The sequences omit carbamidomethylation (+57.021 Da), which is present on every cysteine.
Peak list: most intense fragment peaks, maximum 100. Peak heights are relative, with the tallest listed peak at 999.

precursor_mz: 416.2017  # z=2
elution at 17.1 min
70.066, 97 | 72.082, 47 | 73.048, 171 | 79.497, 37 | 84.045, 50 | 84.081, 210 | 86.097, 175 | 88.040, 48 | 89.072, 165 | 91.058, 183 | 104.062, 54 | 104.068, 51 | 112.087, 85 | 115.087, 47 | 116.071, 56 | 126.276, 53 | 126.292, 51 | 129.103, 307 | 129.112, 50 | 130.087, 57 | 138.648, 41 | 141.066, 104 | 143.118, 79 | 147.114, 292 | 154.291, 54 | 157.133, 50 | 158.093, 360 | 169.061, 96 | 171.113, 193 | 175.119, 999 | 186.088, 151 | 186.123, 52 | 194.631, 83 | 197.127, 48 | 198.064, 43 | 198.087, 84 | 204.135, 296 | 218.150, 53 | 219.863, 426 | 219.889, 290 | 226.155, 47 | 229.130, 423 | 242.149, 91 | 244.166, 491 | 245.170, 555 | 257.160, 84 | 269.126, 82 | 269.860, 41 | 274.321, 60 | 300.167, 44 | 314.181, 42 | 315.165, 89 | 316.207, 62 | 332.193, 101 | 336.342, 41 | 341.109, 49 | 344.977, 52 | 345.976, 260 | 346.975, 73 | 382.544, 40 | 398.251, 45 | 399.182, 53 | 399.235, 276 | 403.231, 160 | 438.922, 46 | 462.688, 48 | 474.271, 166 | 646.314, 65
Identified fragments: 84.045 [imm(Q-NH3)], 84.081 [imm(K-NH3)], 88.040 [imm(D)], 129.103 [y1-H2O+], 130.087 [y1-NH3+], 147.114 [y1+], 158.093 [a2+], 169.061 [b2-NH3+], 186.088 [b2+], 186.123 [y2-H2O+], 204.135 [y2+], 314.181 [y3-H2O+], 315.165 [y3-NH3+], 332.193 [y3+], 341.109 [b4-NH3+], 403.231 [y4+], 474.271 [y5+], 646.314 [y7+]
Potential peptides:
- ANGDAAQGK (prob. 99%)
Formula: C32H54N12O14
Calculated monoisotopic mass: 830.3882 Da
Intensity explained: 28%
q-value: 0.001
Observed mass: 830.389 Da

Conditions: The sample comes from Drosophila melanogaster. Experimental condition: material: flight muscle. Digestion protease: trypsin. Mass spectrometer Q Exactive HF, fragmentation HCD.